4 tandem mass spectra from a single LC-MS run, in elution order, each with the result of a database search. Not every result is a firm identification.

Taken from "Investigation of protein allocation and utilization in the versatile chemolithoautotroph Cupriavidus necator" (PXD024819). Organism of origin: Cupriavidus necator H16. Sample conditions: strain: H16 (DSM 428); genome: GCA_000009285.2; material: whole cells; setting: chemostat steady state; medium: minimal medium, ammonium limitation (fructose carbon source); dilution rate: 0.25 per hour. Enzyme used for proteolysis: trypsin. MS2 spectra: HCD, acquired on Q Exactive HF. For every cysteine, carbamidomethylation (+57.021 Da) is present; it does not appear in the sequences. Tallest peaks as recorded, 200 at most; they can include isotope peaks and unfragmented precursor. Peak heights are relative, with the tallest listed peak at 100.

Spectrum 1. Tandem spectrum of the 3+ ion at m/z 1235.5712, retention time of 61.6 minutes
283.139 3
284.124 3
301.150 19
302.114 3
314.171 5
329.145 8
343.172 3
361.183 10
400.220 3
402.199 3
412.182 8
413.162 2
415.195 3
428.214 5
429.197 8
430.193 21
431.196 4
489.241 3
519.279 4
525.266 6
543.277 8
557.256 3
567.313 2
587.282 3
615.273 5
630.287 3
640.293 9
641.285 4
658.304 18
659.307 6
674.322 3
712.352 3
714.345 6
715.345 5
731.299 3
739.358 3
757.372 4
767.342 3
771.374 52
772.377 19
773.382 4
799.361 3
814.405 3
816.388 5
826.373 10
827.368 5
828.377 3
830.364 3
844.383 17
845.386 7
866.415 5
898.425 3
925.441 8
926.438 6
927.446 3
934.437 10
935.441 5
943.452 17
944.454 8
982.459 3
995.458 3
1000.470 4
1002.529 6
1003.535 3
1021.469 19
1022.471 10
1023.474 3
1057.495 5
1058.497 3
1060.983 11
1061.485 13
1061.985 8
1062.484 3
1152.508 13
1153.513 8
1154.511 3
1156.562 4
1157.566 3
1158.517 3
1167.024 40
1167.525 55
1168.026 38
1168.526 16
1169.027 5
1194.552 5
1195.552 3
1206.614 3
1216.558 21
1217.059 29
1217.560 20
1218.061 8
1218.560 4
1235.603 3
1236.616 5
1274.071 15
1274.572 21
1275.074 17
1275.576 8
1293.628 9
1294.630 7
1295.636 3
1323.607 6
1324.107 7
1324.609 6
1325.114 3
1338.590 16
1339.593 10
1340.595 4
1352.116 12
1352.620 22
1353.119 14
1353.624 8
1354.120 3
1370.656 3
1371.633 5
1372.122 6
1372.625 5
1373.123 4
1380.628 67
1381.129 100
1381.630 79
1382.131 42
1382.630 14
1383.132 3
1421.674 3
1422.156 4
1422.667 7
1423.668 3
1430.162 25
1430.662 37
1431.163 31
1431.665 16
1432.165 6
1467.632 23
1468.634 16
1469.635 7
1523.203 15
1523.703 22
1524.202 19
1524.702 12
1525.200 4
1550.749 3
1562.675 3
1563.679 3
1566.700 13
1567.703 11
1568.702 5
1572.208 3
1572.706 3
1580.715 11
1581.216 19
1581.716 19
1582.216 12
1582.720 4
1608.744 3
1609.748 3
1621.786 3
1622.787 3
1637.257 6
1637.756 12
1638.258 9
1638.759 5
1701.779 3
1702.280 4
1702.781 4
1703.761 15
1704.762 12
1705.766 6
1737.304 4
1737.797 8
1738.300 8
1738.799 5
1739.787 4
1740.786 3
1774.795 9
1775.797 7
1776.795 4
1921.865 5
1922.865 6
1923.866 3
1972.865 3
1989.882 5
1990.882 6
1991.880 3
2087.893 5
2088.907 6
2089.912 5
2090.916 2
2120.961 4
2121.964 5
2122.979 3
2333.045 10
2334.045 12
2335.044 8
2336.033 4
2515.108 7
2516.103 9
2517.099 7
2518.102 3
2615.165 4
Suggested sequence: TQAELDWVGGVDVPDAQFAHVEWMSYPGGAQN[Deamidated]AR picked at isotope +2 (confidence 85%)
Assignments: 1381.13 y26²⁺ M+1; 1381.63 y26²⁺ M+2; 1380.63 y26²⁺; 1167.53 y21²⁺ M+1; 771.37 y8; 1382.13 y26²⁺ M+3; 1167.02 y21²⁺; 1168.03 y21²⁺ M+2; 1430.66 y27²⁺ M+1; 1431.16 y27²⁺ M+2; 1217.06 y22²⁺ M+1; 1430.16 y27²⁺; 1467.63 y13; 1523.70 y28²⁺ M+1; 1352.62 y25²⁺ M+1; 430.19 b4; 1274.57 y23²⁺ M+1; 1216.56 y22²⁺; 1217.56 y22²⁺ M+2; 772.38 y8 M+1; 1524.20 y28²⁺ M+2; 1581.72 y29²⁺ M+2; 301.15 b3; 1021.47 y10; 1581.22 y29²⁺ M+1; 658.30 b6; 1275.07 y23²⁺ M+2; 943.45 b8; 844.38 b7; 1431.67 y27²⁺ M+3; 1468.63 y13 M+1; 1168.53 y21²⁺ M+3; 1338.59 y12; 1274.07 y23²⁺; 1703.76 y15; 1523.20 y28²⁺; 1353.12 y25²⁺ M+2; 1061.49 y19²⁺ M+1; 1152.51 y11; 1566.70 y14; 1352.12 y25²⁺; 1582.22 y29²⁺ M+3; 1704.76 y15 M+1; 2334.05 y21 M+1; 1637.76 y30²⁺ M+1; 1524.70 y28²⁺ M+3; 1567.70 y14 M+1; 1060.98 y19²⁺; 1580.72 y29²⁺; 2333.05 y21; 826.37 b7-H2O; 1022.47 y10 M+1; 1339.59 y12 M+1; 361.18 y3; 934.44 y9; 1774.80 y16; 1638.26 y30²⁺ M+2; 640.29 b6-H2O; 1061.99 y19²⁺ M+2; 1218.06 y22²⁺ M+3; 2335.04 y21 M+2; 429.20 int(AELD); 412.18 b4-H2O; 1353.62 y25²⁺ M+3; 1737.80 y32²⁺ M+1; 329.15 int(QAE); 1738.30 y32²⁺ M+2; 1153.51 y11 M+1; 543.28 b5; 944.45 b8 M+1; 1275.58 y23²⁺ M+3; 925.44 b8-H2O; 1324.11 y24²⁺ M+1; 845.39 b7 M+1; 1469.64 y13 M+2; 1775.80 y16 M+1; 1323.61 y24²⁺; 926.44 b8-H2O M+1; 525.27 b5-H2O; 1705.77 y15 M+2; 1637.26 y30²⁺; 659.31 b6 M+1; 1324.61 y24²⁺ M+2; 1922.87 y17 M+1; 816.39 a7; 1921.87 y17; 314.17 int(AEL); 1638.76 y30²⁺ M+3; 1568.70 y14 M+2; 2121.96 y19 M+1; 1371.63 y26-H2O²⁺; 1738.80 y32²⁺ M+3; 1057.50 b10; 935.44 y9 M+1; 1776.80 y16 M+2; 1340.60 y12 M+2; 431.20 b4 M+1; 2120.96 y19; 1000.47 b9; 773.38 y8 M+2; 1702.28 y31²⁺ M+1; 1702.78 y31²⁺ M+2; 1737.30 y32²⁺; 2336.03 y21 M+3; 1156.56 b11; 415.20 int(LDW); 302.11 int(DW); 1923.87 y17 M+2; 402.20 a4; 284.12 b3-NH3; 630.29 int(PDAQFA); 1572.21 b29²⁺; 2122.98 y19 M+2; 1023.47 y10 M+2; 674.32 y7; 982.46 b9-H2O; 1158.52 y21-NH3²⁺; 927.45 b8-H2O M+2; 1701.78 y31²⁺; 1325.11 y24²⁺ M+3; 1572.71 b29²⁺ M+1; 1058.50 b10 M+1; 1154.51 y11 M+2; 283.14 b3-H2O; 489.24 y4; 1157.57 b11 M+1; 1062.48 y19²⁺ M+3; 343.17 y3-H2O; 1370.66 b13; 413.16 b4-NH3

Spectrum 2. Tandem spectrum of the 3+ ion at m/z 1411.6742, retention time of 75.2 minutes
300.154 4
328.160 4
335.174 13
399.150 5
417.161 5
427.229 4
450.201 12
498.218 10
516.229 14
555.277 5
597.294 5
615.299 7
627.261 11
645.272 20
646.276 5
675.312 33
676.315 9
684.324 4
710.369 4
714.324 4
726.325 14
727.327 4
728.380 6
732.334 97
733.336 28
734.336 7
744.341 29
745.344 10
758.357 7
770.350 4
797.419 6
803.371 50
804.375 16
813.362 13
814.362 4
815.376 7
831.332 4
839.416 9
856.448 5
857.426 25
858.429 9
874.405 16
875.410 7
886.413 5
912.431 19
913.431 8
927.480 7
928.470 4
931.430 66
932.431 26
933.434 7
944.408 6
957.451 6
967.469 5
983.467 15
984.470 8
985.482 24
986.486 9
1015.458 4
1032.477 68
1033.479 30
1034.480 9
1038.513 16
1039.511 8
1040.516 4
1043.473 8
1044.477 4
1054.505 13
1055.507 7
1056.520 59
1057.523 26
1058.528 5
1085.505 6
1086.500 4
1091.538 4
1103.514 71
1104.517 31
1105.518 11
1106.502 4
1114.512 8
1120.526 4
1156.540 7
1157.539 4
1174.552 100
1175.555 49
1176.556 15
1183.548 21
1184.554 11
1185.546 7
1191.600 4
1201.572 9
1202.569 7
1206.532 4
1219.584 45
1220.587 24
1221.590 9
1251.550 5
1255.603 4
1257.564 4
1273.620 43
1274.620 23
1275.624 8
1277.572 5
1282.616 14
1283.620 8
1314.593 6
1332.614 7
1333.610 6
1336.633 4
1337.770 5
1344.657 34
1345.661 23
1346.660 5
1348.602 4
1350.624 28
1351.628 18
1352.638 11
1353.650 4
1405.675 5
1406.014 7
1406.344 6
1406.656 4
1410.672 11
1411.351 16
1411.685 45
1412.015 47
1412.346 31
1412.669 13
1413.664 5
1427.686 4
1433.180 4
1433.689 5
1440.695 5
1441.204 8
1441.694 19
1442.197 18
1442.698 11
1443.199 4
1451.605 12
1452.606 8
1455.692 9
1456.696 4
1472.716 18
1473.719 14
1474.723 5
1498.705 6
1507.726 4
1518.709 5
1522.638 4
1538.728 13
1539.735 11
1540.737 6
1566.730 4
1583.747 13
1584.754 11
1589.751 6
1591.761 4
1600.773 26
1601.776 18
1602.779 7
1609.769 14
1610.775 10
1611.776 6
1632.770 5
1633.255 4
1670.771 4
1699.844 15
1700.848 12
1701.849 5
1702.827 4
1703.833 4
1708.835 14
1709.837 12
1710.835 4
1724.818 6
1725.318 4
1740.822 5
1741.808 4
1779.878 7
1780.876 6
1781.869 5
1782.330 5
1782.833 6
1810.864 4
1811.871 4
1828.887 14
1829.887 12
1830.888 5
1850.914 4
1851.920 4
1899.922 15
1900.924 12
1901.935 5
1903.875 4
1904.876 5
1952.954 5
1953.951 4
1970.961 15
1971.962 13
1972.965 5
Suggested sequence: ESAEVEVLQAYMPAALSDEEVAAEVQQAVAATGAAGPQDMGK picked at isotope +1 (confidence 90%)
Assignments: 1174.55 y13; 732.33 y7; 1103.51 y12; 1032.48 y11; 931.43 y10; 1056.52 b10; 803.37 y8; 1175.56 y13 M+1; 1219.58 b11; 1273.62 y14; 1344.66 y15; 675.31 y6; 1104.52 y12 M+1; 1033.48 y11 M+1; 744.34 b7; 1350.62 b12; 733.34 y7 M+1; 932.43 y10 M+1; 1057.52 b10 M+1; 1600.77 y17; 857.43 b8; 985.48 b9; 1220.59 b11 M+1; 1274.62 y14 M+1; 1345.66 y15 M+1; 645.27 b6; 1441.69 y30²⁺; 1351.63 b12 M+1; 1442.20 y30²⁺ M+1; 1472.72 y16; 1601.78 y17 M+1; 874.41 y9; 804.38 y8 M+1; 1038.51 b10-H2O; 1970.96 y21; 1176.56 y13 M+2; 1899.92 y20; 1699.84 y18; 1473.72 y16 M+1; 726.33 b7-H2O; 516.23 b5; 1828.89 y19; 1971.96 y21 M+1; 335.17 y3; 1583.75 y17-NH3; 450.20 y4; 1700.85 y18 M+1; 1829.89 y19 M+1; 1900.92 y20 M+1; 1442.70 y30²⁺ M+2; 627.26 b6-H2O; 1584.75 y17-NH3 M+1; 1105.52 y12 M+2; 1352.64 b12 M+2; 745.34 b7 M+1; 498.22 b5-H2O; 1221.59 b11 M+2; 839.42 b8-H2O; 858.43 b8 M+1; 1201.57 b11-H2O; 1455.69 y16-NH3; 1034.48 y11 M+2; 986.49 b9 M+1; 676.32 y6 M+1; 1275.62 y14 M+2; 1039.51 b10-H2O M+1; 1156.54 y13-H2O; 1406.01 precursor-NH3³⁺ M+1; 1602.78 y17 M+2; 1332.61 b12-H2O; 933.43 y10 M+2; 734.34 y7 M+2; 875.41 y9 M+1; 1202.57 b11-H2O M+1; 1498.71 y31-NH3²⁺; 1589.75 b15; 1333.61 b12-H2O M+1; 1085.51 y12-H2O; 1406.34 precursor-NH3³⁺ M+2; 967.47 b9-H2O; 646.28 b6 M+1; 1405.68 precursor-NH3³⁺; 1058.53 b10 M+2; 1474.72 y16 M+2; 1952.95 y21-H2O; 1972.97 y21 M+2; 1701.85 y18 M+2; 417.16 b4; 1346.66 y15 M+2; 1518.71 b14; 1901.94 y20 M+2; 1830.89 y19 M+2; 399.15 b4-H2O; 555.28 int(PAALSD); 1433.69 y30-NH3²⁺ M+1; 427.23 int(VQQA); 1086.50 y12-H2O M+1; 1702.83 b16; 1353.65 b12 M+3; 1443.20 y30²⁺ M+3; 1157.54 y13-H2O M+1; 1040.52 b10-H2O M+2; 1456.70 y16-NH3 M+1; 1015.46 y11-NH3; 1255.60 y14-H2O; 1703.83 b16 M+1; 1433.18 y30-NH3²⁺; 1810.86 y19-H2O; 300.15 int(AEV); 727.33 b7-H2O M+1; 714.32 y7-H2O; 1811.87 y19-H2O M+1; 1953.95 y21-H2O M+1; 328.16 int(QQA)

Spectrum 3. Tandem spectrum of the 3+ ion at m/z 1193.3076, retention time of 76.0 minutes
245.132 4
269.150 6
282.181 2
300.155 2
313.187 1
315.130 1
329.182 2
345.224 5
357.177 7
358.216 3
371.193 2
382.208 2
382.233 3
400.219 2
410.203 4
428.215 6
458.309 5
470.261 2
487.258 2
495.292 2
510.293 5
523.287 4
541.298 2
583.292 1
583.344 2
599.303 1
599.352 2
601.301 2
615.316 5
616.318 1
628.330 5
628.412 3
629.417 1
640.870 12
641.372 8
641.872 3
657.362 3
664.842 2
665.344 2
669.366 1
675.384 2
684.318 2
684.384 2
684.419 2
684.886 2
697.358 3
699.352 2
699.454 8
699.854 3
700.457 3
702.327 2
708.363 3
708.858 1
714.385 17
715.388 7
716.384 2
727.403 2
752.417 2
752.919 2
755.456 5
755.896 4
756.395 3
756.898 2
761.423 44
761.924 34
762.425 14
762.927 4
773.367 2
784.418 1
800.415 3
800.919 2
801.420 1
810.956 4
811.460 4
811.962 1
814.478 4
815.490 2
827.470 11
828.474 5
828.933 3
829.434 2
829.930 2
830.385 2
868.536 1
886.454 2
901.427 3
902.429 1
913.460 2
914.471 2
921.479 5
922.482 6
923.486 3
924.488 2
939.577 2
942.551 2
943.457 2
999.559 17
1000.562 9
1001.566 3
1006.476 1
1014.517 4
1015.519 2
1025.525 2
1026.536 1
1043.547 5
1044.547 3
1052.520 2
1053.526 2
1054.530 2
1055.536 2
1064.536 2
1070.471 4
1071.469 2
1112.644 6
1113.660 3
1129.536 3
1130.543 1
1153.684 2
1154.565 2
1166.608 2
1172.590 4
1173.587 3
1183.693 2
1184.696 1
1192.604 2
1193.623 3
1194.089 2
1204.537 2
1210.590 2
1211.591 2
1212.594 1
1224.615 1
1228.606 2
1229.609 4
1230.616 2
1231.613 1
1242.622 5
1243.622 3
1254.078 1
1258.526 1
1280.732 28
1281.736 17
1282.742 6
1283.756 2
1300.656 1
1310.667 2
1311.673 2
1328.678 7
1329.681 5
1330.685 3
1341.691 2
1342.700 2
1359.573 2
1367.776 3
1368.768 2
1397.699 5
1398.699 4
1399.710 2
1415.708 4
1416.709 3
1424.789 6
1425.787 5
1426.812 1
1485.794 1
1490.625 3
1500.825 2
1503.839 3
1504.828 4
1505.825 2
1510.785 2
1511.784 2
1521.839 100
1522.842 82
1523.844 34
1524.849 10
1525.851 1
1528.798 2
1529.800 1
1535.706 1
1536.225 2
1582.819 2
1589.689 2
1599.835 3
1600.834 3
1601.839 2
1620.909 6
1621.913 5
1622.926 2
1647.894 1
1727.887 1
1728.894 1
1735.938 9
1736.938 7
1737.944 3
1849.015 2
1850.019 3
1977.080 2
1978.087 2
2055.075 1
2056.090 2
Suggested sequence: MLIEQVLN[Deamidated]TEGVSLAGALDVPGSPALGQDAGLLLGR picked at isotope +2 (confidence 90%)
Assignments: 1521.84 y16; 1522.84 y16 M+1; 761.42 y16²⁺; 761.92 y16²⁺ M+1; 1523.84 y16 M+2; 1280.73 y13; 1281.74 y13 M+1; 714.39 b6; 999.56 y10; 762.43 y16²⁺ M+2; 640.87 y13²⁺; 827.47 b7; 1524.85 y16 M+3; 1735.94 y18; 1000.56 y10 M+1; 699.45 y7; 641.37 y13²⁺ M+1; 1736.94 y18 M+1; 1328.68 b12; 357.18 int(EQV); 715.39 b6 M+1; 1282.74 y13 M+2; 1424.79 y15; 1112.64 y11; 1620.91 y17; 458.31 y4; 615.32 b5; 345.22 y3; 1397.70 b13-H2O; 1329.68 b12 M+1; 1043.55 b9; 1621.91 y17 M+1; 828.47 b7 M+1; 1425.79 y15 M+1; 245.13 b2; 810.96 y17²⁺; 811.46 y17²⁺ M+1; 1229.61 b11; 762.93 y16²⁺ M+3; 523.29 int(PGSPAL); 814.48 y8; 1415.71 b13; 1398.70 b13-H2O M+1; 1172.59 b10; 410.20 int(PGSPA); 1503.84 y16-H2O; 628.41 y6; 1599.84 b15; 1600.83 b15 M+1; 1737.94 y18 M+2; 697.36 b6-NH3; 1044.55 b9 M+1; 358.22 b3; 1416.71 b13 M+1; 1173.59 b10 M+1; 1367.78 y14; 700.46 y7 M+1; 641.87 y13²⁺ M+2; 1001.57 y10 M+2; 1330.69 b12 M+2; 1850.02 y19 M+1; 1230.62 b11 M+1; 1510.79 b14-H2O; 1310.67 b12-H2O; 1368.77 y14 M+1; 752.92 y16-H2O²⁺ M+1; 470.26 int(IEQV); 487.26 b4; 2056.09 b20 M+1; 1849.02 y19; 1399.71 b13-H2O M+2; 1511.78 b14-H2O M+1; 583.34 y12-H2O²⁺; 371.19 int(IEQ); 1977.08 y21; 1311.67 b12-H2O M+1; 1622.93 y17 M+2; 1978.09 y21 M+1; 1025.53 b9-H2O; 1283.76 y13 M+3; 675.38 y14-H2O²⁺; 282.18 int(PAL); 300.16 int(ALD); 1528.80 b14; 1601.84 b15 M+2; 329.18 int(SLAG); 684.89 y14²⁺ M+1; 684.38 y14²⁺; 752.42 y16-H2O²⁺; 616.32 b5 M+1; 2055.08 b20; 1529.80 b14 M+1; 811.96 y17²⁺ M+2; 1026.54 b9-H2O M+1; 315.13 int(QDA); 313.19 int(LAGA); 1231.61 b11 M+2; 1728.89 b17 M+1; 1727.89 b17; 629.42 y6 M+1

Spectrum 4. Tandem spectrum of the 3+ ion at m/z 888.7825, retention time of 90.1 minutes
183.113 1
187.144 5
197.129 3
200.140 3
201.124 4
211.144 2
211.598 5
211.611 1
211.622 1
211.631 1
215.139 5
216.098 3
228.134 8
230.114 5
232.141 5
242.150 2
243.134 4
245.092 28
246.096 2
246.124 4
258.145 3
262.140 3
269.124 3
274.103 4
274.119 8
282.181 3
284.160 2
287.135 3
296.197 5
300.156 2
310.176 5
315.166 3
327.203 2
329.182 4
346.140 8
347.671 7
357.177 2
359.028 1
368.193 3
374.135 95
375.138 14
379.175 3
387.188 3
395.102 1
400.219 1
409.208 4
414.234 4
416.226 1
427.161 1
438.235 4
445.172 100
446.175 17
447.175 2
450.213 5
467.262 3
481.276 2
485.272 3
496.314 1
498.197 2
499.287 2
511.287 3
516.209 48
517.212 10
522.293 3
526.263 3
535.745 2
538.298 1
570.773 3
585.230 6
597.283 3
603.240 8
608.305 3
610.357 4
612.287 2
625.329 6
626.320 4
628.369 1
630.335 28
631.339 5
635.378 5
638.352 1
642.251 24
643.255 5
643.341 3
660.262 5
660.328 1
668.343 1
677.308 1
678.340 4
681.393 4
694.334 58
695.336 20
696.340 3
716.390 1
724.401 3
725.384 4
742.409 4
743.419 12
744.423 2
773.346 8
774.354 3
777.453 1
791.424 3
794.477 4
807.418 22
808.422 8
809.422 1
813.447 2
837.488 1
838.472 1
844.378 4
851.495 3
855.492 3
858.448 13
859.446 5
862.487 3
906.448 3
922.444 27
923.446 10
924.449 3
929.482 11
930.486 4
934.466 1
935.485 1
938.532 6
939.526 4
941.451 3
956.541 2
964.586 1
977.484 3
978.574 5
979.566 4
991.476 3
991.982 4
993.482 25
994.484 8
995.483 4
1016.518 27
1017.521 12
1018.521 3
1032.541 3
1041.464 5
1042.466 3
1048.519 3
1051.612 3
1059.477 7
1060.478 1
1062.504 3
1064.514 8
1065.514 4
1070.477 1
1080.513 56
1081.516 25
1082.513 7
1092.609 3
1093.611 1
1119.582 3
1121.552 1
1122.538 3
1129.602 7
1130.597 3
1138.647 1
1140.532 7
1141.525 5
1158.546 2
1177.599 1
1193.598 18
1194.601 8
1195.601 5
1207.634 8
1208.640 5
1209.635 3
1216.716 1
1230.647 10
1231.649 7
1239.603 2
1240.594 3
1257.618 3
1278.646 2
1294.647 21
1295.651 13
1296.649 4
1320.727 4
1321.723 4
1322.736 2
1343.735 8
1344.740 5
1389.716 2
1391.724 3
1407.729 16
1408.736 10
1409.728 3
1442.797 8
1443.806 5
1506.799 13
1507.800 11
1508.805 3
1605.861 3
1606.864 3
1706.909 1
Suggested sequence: FN[Ammonia-loss]EAASGLANTVVLTISADLPFAM[Oxidation]GR (confidence 75%)
Assignments: 445.17 b4; 374.14 b3; 694.33 y6; 1080.51 y10; 516.21 b5; 630.34 y6-CH4SO; 245.09 b2; 1016.52 y10-CH4SO; 922.44 y8; 993.48 y9; 1081.52 y10 M+1; 642.25 b7-H2O; 807.42 y7; 1294.65 y12; 695.34 y6 M+1; 1193.60 y11; 446.18 b4 M+1; 1407.73 y13; 375.14 b3 M+1; 1506.80 y14; 858.45 y8-CH4SO; 1295.65 y12 M+1; 1017.52 y10-CH4SO M+1; 743.42 y7-CH4SO; 929.48 y9-CH4SO; 1507.80 y14 M+1; 1408.74 y13 M+1; 1230.65 y12-CH4SO; 517.21 b5 M+1; 923.45 y8 M+1; 1194.60 y11 M+1; 773.35 b8; 603.24 b6; 994.48 y9 M+1; 808.42 y7 M+1; 346.14 a3; 1343.74 y13-CH4SO; 1442.80 y14-CH4SO; 1140.53 b12-H2O; 347.67 y6²⁺; 1129.60 y11-CH4SO; 1059.48 b11; 1231.65 y12-CH4SO M+1; 1082.51 y10 M+2; 585.23 b6-H2O; 232.14 y2; 631.34 y6-CH4SO M+1; 660.26 b7; 215.14 int(LT); 1443.81 y14-CH4SO M+1; 1041.46 b11-H2O; 643.26 b7-H2O M+1; 859.45 y8-CH4SO M+1; 187.14 int(LT-CO); 1344.74 y13-CH4SO M+1; 450.21 y4; 230.11 int(AAS); 1195.60 y11 M+2; 930.49 y9-CH4SO M+1; 274.10 int(SAD); 844.38 b9; 414.23 int(NTVV); 201.12 int(TV); 329.18 int(ASGL); 995.48 y9 M+2; 1296.65 y12 M+2; 387.19 int(ISAD); 197.13 int(LT-H2O); 1130.60 y11-CH4SO M+1; 1018.52 y10-CH4SO M+2; 315.17 int(NTV); 269.12 int(ANT-H2O); 696.34 y6 M+2; 379.18 y3; 597.28 y5; 287.14 int(ANT); 1062.50 y10-H2O; 1606.86 y15 M+1; 1042.47 b11-H2O M+1; 1409.73 y13 M+2; 1257.62 b13; 1508.81 y14 M+2; 1240.59 b13-NH3; 924.45 y8 M+2; 216.10 int(NT); 1605.86 y15; 258.15 int(SGL); 774.35 b8 M+1; 1239.60 b13-H2O; 744.42 y7-CH4SO M+1; 246.10 b2 M+1; 242.15 int(GLA); 1389.72 y13-H2O; 447.18 b4 M+2; 300.16 int(ADL); 211.14 int(LP); 498.20 b5-H2O; 1158.55 b12; 427.16 b4-H2O; 183.11 int(TV-H2O); 809.42 y7 M+2; 400.22 int(LANT); 677.31 y6-NH3; 1706.91 y16; 1060.48 b11 M+1